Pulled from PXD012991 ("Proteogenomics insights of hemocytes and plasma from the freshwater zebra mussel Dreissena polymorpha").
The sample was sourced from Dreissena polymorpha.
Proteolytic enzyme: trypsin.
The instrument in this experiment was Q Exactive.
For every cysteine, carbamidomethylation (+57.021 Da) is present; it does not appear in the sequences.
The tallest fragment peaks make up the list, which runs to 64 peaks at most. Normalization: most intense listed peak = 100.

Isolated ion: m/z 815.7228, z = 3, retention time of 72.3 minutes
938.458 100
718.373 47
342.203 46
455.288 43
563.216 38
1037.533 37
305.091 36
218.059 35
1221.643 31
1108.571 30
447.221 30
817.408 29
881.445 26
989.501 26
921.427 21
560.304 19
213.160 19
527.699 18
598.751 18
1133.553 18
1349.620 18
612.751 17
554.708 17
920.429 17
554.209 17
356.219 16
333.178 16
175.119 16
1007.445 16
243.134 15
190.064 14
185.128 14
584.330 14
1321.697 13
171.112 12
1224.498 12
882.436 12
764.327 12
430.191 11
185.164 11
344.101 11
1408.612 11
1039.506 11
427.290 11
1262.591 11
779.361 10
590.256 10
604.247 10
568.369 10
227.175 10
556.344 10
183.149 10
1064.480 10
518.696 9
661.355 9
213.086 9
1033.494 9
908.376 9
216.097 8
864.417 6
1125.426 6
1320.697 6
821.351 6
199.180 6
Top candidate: CGSGPDDLDHAVLAVGYGTLNGEK, fairly confident, 90%
Mods: only the fixed ones; Elemental formula: C103H161N29O38S; Calculated monoisotopic mass: 2444.1278 Da; Precursor mass error: +7.7 ppm; Matched intensity: 59%; Cleavages seen: 14 of 23; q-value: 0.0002; Protein match: Counting factor associated protein D (DPMN_137614, A0A9D4JHU1); Organism: Dreissena polymorpha; Observed mass: 2444.147 Da
Peak annotations: y3 333.178; y4 447.221; y5 560.304; y6 661.355; y7 718.373; y8 881.445; y9 938.458; y10 1037.533; y11 1108.571; y12 1221.643; b2 218.059; b3 305.091; b10^2 527.699; b11 1125.426; b11^2 563.216; b12 1224.498; b12^2 612.751; b14 1408.612; y4-NH3 430.191; y8-NH3 864.417; y9-NH3 921.427; b4-H2O 344.101; b10-H2O^2 518.696; b11-H2O^2 554.209; a2 190.064; internal-AV 171.112; internal-LA 185.128; internal-VL-CO 185.164; internal-PD 213.086; internal-VL 213.160; b11-H2O^2 13C 554.708